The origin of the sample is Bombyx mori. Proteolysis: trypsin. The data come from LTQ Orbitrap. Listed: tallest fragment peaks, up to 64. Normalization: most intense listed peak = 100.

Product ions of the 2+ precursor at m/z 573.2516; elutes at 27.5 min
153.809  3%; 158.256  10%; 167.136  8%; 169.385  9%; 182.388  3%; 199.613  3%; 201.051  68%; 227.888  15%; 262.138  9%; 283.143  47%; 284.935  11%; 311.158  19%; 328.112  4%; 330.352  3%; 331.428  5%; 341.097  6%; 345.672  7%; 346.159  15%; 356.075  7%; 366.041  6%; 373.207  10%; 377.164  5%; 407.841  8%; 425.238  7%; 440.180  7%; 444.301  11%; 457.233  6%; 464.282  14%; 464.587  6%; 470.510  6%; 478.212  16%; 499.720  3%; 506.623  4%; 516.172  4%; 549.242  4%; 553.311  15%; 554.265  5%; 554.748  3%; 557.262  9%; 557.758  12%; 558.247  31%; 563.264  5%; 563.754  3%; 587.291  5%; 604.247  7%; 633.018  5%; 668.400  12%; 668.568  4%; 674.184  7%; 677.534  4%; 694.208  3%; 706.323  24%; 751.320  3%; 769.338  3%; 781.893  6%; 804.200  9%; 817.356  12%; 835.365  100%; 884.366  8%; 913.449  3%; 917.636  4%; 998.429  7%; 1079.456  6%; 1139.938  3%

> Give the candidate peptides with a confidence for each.
FYQ(deam)EVTDDK - high, 99%

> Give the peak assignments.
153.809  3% [unassigned]; 158.256  10% [unassigned]; 167.136  8% [unassigned]; 169.385  9% [unassigned]; 182.388  3% [unassigned]; 199.613  3% [unassigned]; 201.051  68% [unassigned]; 227.888  15% [unassigned]; 262.138  9% [y2]; 283.143  47% [a2]; 284.935  11% [unassigned]; 311.158  19% [unassigned]; 328.112  4% [unassigned]; 330.352  3% [unassigned]; 331.428  5% [unassigned]; 341.097  6% [unassigned]; 345.672  7% [unassigned]; 346.159  15% [unassigned]; 356.075  7% [unassigned]; 366.041  6% [unassigned]; 373.207  10% [unassigned]; 377.164  5% [y3]; 407.841  8% [unassigned]; 425.238  7% [unassigned]; 440.180  7% [b3]; 444.301  11% [unassigned]; 457.233  6% [unassigned]; 464.282  14% [unassigned]; 464.587  6% [unassigned]; 470.510  6% [unassigned]; 478.212  16% [y4]; 499.720  3% [y8++]; 506.623  4% [unassigned]; 516.172  4% [unassigned]; 549.242  4% [unassigned]; 553.311  15% [unassigned]; 554.265  5% [unassigned]; 554.748  3% [unassigned]; 557.262  9% [unassigned]; 557.758  12% [unassigned]; 558.247  31% [unassigned]; 563.264  5% [unassigned]; 563.754  3% [unassigned]; 587.291  5% [unassigned]; 604.247  7% [unassigned]; 633.018  5% [unassigned]; 668.400  12% [unassigned]; 668.568  4% [unassigned]; 674.184  7% [unassigned]; 677.534  4% [unassigned]; 694.208  3% [unassigned]; 706.323  24% [y6]; 751.320  3% [b6-H2O]; 769.338  3% [b6]; 781.893  6% [unassigned]; 804.200  9% [unassigned]; 817.356  12% [y7-H2O]; 835.365  100% [y7]; 884.366  8% [b7]; 913.449  3% [unassigned]; 917.636  4% [unassigned]; 998.429  7% [y8]; 1079.456  6% [unassigned]; 1139.938  3% [unassigned]

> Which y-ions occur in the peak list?
y2, y3, y4, y6, y7 and y8.